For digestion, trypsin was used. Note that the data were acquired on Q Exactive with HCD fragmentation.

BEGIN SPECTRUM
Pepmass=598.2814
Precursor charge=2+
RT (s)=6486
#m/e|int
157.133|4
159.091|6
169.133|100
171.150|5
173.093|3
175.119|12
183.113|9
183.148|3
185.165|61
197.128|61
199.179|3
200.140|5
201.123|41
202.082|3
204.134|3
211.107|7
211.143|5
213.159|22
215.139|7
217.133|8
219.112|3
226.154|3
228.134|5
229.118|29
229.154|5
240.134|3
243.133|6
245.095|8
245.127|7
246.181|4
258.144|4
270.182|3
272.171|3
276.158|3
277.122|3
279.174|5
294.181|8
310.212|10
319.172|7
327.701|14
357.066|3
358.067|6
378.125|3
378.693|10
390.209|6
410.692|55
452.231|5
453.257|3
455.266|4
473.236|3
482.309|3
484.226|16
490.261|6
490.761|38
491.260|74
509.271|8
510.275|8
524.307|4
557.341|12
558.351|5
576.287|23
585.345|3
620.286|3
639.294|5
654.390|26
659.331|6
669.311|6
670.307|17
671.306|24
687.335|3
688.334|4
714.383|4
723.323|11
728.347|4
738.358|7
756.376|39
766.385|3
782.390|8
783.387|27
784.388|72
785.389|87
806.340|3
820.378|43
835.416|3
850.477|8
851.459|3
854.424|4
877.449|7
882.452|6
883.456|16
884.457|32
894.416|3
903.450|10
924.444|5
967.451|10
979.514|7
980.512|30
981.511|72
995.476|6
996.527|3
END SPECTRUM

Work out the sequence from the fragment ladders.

The uncharged mass of the precursor at m/z 598.2814 (2+) is 1194.548 Da.

y ions, from the C-terminus, starting at water plus a proton (19.018):
y1 175.119: +156.101 = R
y3 319.172: +144.053 = maybe G + S; order not shown
y4 390.209: +71.037 = A
y5 576.287: +186.078 = W
y6 723.323: +147.036 = M(+15.99)
y7 820.378: +97.055 = P
y8 967.451: +147.073 = F
The gap from the last y ion to the whole peptide (MH+) is 228.10, which corresponds to maybe D + L/I, or E + V, or M + P, or N + N; order not shown

b fragments, read from the N-terminus, starting with one proton (1.007):
b2 229.118: +228.111 = maybe D + L/I, or E + V, or M + P; order not shown
b4 473.236: +244.118 = maybe F + P, or L/I + M; order not shown

The steps fix {228.111}FPM(ox)WA{144.053}R, where a mass stands for residues that they leave open.

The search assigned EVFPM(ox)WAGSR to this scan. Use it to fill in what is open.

228.111 Da is EV, whose residues add up to 228.111.
144.053 Da is GS, whose residues add up to 144.053.
Whole peptide: calculated 1194.549 Da, measured 1194.548.

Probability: 0.99
Peak annotations:
159.091	immonium W
175.119	y(1)
201.123	a(2)
211.107	b(2)-H2O
229.118	b(2)
245.127	y(2)-NH3
319.172	y(3)
378.693	y(7)-CH4SO++
390.209	y(4)
410.692	y(7)++
473.236	b(4)
484.226	y(8)++
576.287	y(5)
723.323	y(6)
756.376	y(7)-CH4SO
820.378	y(7)
903.450	y(8)-CH4SO
967.451	y(8)